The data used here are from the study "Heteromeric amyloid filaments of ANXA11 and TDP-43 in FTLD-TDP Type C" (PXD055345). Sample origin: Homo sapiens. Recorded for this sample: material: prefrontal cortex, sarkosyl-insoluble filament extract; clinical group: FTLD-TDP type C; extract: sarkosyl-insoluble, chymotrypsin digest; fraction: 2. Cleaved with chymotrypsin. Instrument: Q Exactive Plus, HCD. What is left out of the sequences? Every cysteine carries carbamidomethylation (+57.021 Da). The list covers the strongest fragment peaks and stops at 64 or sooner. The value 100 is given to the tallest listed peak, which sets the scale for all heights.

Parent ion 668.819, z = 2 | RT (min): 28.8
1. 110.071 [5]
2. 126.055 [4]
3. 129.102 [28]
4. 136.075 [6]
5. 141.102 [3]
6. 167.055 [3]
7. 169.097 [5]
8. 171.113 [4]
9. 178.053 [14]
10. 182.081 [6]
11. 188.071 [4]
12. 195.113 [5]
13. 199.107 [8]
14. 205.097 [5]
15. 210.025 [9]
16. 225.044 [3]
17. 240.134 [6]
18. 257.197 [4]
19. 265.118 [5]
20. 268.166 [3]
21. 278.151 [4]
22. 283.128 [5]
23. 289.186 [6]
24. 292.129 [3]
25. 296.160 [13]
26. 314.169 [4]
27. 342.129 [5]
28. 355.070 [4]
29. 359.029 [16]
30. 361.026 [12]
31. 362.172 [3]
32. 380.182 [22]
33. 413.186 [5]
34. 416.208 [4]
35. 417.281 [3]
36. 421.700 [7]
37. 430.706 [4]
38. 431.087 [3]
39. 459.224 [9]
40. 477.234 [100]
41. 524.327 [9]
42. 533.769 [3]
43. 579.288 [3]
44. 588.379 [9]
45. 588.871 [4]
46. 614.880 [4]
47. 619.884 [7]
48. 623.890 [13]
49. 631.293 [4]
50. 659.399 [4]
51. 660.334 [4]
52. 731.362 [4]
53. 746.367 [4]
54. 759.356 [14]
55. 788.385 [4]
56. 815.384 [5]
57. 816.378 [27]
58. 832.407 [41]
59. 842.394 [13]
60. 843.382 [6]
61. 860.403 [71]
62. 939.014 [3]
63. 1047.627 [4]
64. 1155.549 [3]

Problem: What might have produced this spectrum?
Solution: RMQTNQTPPTY [very strong, 99%]

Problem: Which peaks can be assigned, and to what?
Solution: 136.075 = imm Y, 171.113 = int(TP-CO), 182.081 = y1, 195.113 = int(PP), 199.107 = int(TP), 265.118 = y2-H2O, 278.151 = int(TPP-H2O), 283.128 = y2, 296.160 = int(TPP), 362.172 = y3-H2O, 380.182 = y3, 416.208 = b3, 421.700 = b7-H2O^2+, 430.706 = b7^2+, 459.224 = y4-H2O, 477.234 = y4, 631.293 = b5, 731.362 = a6, 759.356 = b6, 832.407 = a7, 842.394 = b7-H2O, 843.382 = b7-NH3, 860.403 = b7, 1155.549 = b10